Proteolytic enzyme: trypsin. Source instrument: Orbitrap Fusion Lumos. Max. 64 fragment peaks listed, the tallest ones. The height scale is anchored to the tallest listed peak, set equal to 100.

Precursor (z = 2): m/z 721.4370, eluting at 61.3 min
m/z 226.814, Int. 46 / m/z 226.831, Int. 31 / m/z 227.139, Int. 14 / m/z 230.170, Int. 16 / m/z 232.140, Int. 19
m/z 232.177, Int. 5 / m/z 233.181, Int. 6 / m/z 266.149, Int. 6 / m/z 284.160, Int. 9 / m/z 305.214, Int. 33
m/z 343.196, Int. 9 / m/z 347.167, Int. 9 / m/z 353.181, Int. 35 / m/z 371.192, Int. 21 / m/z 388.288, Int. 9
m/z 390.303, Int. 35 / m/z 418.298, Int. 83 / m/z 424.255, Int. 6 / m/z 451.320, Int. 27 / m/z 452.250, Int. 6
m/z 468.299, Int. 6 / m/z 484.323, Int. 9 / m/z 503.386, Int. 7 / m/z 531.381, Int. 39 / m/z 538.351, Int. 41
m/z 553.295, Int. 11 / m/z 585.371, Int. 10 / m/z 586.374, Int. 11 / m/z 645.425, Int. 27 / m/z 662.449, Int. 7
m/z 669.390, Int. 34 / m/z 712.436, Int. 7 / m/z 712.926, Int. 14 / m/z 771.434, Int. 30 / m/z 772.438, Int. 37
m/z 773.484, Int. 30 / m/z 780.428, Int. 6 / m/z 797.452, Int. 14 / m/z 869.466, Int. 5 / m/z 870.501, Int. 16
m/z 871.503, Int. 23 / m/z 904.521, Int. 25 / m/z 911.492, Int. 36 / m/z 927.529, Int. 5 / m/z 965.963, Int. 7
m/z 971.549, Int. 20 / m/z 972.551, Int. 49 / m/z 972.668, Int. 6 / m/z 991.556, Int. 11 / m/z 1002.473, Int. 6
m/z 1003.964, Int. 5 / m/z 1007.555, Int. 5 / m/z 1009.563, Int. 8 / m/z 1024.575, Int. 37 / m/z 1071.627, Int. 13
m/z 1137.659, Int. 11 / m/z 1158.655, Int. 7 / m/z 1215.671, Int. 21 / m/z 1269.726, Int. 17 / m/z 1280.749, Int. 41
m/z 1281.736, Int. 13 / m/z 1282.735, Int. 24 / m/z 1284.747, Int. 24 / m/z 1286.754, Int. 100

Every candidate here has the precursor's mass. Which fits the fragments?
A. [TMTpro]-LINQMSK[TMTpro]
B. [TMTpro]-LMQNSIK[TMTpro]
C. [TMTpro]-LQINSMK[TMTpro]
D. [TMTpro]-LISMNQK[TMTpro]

Candidate A.

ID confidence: confident, 99%
Fragment assignments: 418.298 -> b1, 538.351 -> y2, 531.381 -> b2, 1024.575 -> y6, 911.492 -> y5, 390.303 -> a1, 669.390 -> y3, 305.214 -> cleaved tag, 773.484 -> b4, 645.425 -> b3, 451.320 -> y1, 904.521 -> b5, 797.452 -> y4, 712.926 -> p-NH3^2, 991.556 -> b6, 503.386 -> a2, 712.436 -> p-H2O^2, 780.428 -> y4-NH3, 1007.555 -> y6-NH3